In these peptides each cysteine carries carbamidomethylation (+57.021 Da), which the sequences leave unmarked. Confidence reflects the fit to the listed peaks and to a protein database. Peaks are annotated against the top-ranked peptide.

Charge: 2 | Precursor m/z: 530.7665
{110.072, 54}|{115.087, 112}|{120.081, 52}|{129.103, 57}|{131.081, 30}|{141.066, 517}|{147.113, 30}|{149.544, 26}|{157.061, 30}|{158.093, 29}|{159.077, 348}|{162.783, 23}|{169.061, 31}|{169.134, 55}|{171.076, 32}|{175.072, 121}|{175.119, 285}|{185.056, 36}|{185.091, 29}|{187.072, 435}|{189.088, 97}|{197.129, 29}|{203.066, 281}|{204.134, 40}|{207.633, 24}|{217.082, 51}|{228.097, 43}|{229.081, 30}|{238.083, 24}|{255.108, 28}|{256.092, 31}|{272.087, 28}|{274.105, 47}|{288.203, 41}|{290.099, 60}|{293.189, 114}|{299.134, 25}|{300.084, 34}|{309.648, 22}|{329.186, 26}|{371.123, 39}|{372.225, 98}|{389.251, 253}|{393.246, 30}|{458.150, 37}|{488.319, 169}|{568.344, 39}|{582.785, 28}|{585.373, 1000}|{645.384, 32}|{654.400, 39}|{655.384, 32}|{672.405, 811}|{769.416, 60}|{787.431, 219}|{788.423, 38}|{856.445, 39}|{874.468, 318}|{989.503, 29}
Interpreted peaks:
158.09 → y1-NH3
159.08 → a2
169.06 → b2-H2O
169.13 → PV-CO internal
175.07 → DS-CO internal
175.12 → y1
185.06 → DS-H2O internal
185.09 → SP internal
187.07 → b2
197.13 → PV internal
203.07 → DS internal
256.09 → b3-H2O
272.09 → SDS-H2O internal
274.11 → b3
288.20 → y2
290.10 → SDS internal
293.19 → y5++
371.12 → b4-H2O
372.23 → y3-NH3
389.25 → y3
458.15 → b5-H2O
488.32 → y4
568.34 → y5-NH3
585.37 → y5
654.40 → y6-H2O
655.38 → y6-NH3
672.41 → y6
769.42 → y7-H2O
787.43 → y7
856.45 → y8-H2O
874.47 → y8
Candidates, best first:
1. ADSDSPVTLR - 99%
Formula: C43H73N13O18; Calculated monoisotopic mass: 1059.5197 Da; Cleavages seen: 8 of 9; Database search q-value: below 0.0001; Protein: 40S ribosomal protein S24 (NCU07182, Q1K5V9); Position in protein: 2-11; Order taken from the database: A1-D2

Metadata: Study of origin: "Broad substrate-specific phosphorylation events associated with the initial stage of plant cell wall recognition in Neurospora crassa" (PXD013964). The origin of the sample is Neurospora crassa. Sample conditions: strain: FGSC 2489; genotype: wild type; medium: Vogel's salts, pre-grown on 2% sucrose; treatment: D-galacturonic acid + L-rhamnose; dose: 1 mM each; time: 2 minute. Proteolysis was carried out with trypsin. Acquisition instrument: Q Exactive.